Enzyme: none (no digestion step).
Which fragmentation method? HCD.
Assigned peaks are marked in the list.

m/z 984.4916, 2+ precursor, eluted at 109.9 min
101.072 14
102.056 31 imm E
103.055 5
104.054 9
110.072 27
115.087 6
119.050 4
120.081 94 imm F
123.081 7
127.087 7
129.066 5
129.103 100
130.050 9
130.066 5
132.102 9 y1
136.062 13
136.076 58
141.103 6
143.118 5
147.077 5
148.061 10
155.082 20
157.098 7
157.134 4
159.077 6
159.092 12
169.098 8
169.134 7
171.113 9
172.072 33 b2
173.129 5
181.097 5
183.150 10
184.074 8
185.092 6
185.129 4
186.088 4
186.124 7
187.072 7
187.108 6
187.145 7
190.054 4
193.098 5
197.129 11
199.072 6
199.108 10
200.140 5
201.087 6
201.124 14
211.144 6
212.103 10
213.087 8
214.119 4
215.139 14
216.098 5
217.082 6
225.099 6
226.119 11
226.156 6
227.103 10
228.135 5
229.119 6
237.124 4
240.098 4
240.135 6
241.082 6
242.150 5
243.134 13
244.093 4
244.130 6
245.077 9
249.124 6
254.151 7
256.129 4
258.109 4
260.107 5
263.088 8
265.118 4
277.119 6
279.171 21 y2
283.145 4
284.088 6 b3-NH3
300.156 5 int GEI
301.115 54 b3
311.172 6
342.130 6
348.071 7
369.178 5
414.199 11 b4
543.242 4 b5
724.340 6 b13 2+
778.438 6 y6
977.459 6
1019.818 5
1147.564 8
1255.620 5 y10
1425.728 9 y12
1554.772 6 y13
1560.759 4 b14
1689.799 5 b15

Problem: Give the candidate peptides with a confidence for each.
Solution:
1. NGEIEGLNDTFKELEFL [99%]

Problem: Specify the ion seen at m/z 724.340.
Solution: It is b13 2+ at m/z 724.340: the first 13 residues (NGEIEGLNDTFKE), charge 2+.

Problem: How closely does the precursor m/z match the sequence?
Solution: Referenced to the computed m/z of 984.4835, the error is +8.3 ppm.

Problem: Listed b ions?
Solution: b2, b3, b4, b5, b13, b14 and b15.